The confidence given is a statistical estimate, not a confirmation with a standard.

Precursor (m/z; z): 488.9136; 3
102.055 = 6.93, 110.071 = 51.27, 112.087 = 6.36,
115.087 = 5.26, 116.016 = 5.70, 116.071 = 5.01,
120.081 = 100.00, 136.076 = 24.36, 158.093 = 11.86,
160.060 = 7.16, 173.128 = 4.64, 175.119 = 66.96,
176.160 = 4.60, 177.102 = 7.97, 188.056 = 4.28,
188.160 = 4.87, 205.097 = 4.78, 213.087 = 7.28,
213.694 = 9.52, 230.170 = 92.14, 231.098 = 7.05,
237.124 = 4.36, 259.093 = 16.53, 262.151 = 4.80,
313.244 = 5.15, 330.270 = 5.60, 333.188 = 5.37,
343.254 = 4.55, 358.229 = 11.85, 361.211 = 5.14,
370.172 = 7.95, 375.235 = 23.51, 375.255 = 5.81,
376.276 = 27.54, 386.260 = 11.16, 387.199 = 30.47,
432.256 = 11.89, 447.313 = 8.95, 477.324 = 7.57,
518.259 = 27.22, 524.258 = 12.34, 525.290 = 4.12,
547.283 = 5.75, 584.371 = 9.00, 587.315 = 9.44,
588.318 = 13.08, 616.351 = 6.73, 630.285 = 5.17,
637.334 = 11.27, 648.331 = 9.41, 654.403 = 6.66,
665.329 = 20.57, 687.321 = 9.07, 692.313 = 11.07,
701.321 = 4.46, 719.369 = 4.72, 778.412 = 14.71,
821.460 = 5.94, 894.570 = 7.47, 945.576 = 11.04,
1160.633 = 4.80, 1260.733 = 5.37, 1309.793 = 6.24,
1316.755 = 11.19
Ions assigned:
m/z 120.08: immonium F
m/z 230.17: intact tag
m/z 175.12: y(1)
m/z 110.07: immonium H
m/z 387.20: y(3)
m/z 518.26: b(2)
m/z 136.08: immonium Y
m/z 665.33: b(3)
m/z 778.41: b(4)
m/z 524.26: y(4)
m/z 158.09: y(1)-NH3
m/z 358.23: b(1)
m/z 637.33: a(3)
m/z 687.32: y(5)
m/z 370.17: y(3)-NH3
m/z 213.09: int(PD)
m/z 112.09: immonium R-NH3
Candidate sequences:
1. (tmt)-QC(cam)FLYHPDR (99%)
Modified residues: a TMT 6/10/11-plex tag on the N-terminus and carbamidomethylation on C2
Mass error: +0.5 ppm
Cleavages seen: 7 of 8
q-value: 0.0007
Protein's organism: Homo sapiens
Neutral mass: 1463.719 Da

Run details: The biological material was derived from Homo sapiens. Sample details: material: esophageal biopsy; multiplexed: Barrett's esophagus, paired adjacent normal and non-Barrett's control biopsies. For digestion, trypsin was used. Instrument for these spectra: Q Exactive HF-X. The software merged each recognised isotope cluster into one peak at charge 1.